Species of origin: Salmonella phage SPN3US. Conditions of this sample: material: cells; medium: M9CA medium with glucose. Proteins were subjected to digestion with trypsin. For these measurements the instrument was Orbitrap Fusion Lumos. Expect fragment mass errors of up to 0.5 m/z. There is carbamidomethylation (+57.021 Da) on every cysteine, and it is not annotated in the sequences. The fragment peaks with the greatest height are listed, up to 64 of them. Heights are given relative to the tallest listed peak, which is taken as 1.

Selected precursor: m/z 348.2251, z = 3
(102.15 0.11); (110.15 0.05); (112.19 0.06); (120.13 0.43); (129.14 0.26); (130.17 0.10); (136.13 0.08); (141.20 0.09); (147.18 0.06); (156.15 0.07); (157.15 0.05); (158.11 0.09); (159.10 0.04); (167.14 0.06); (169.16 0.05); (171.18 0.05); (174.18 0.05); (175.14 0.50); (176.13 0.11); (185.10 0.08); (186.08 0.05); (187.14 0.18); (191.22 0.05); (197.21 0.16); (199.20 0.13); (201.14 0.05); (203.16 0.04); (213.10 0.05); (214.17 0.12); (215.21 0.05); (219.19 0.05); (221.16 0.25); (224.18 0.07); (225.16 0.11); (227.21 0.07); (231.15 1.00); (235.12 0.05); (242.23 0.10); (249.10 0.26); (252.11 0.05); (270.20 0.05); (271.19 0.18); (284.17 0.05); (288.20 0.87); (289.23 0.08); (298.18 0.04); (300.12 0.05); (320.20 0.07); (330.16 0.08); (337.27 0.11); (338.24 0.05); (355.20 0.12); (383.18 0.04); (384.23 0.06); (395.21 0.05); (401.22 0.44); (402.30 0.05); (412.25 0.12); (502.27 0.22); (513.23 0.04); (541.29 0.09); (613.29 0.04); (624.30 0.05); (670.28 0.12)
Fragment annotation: 175.14: y(1), 214.17: a(2), 224.18: b(2)-H2O, 225.16: b(2)-NH3, 242.23: b(2), 270.20: y(2)-H2O, 271.19: b(5)^2 or y(2)-NH3, 288.20: y(2), 337.27: b(3)-H2O, 355.20: b(3), 401.22: y(3), 402.30: y(3) M+1, 412.25: b(4), 502.27: y(4), 541.29: b(5), 624.30: b(6)-H2O
Peptide: KLLGETLLR
Probability correct: 99%
Modifications: none; Formula: C47H87N13O13; Mass error: -1.1 ppm; Explained intensity: 38%; Backbone bonds with an ion: 7 of 8; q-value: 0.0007; Precursor neutral mass: 1041.653 Da; Order not fixed by the main ion series: K1-L2